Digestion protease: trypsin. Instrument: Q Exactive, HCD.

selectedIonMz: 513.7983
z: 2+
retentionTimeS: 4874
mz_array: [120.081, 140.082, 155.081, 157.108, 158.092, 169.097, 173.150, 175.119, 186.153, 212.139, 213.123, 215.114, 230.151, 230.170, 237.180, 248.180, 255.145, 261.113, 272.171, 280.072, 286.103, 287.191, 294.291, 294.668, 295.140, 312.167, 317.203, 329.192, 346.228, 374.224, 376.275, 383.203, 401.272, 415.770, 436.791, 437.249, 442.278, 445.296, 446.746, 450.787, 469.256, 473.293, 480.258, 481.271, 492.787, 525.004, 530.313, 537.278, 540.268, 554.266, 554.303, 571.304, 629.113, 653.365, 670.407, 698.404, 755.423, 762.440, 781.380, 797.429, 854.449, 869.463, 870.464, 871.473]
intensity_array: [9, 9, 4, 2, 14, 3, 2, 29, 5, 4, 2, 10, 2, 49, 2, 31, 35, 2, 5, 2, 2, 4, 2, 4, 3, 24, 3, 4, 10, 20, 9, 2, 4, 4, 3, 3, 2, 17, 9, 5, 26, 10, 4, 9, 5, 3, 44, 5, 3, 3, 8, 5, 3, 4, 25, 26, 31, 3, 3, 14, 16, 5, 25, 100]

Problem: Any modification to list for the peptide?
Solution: The answer is yes: a TMT 6/10/11-plex tag on the N-terminus.

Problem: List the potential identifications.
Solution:
1. (tmt)-GSVGPAGPR, 0.99

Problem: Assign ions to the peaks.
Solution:
ion	m/z
cleaved tag	230.170
b4	530.313
y2-NH3	255.145
b7	755.423
y1	175.119
b6	698.404
a6	670.407
y3-NH3	312.167
b2	374.224
a3	445.296
y1-NH3	158.092
b3	473.293
a2	346.228
y6	554.303
y2	272.171
y6-NH3	537.278
y5-NH3	480.258
b1	287.191
GP internal	155.081
y3	329.192
PA internal	169.097
y4-NH3	383.203
y1-H2O	157.108

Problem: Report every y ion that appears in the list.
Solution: y1, y2, y3 and y6.

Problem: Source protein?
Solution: Collagen alpha-2(I) chain (COL1A2, P08123), residues 1045 to 1053.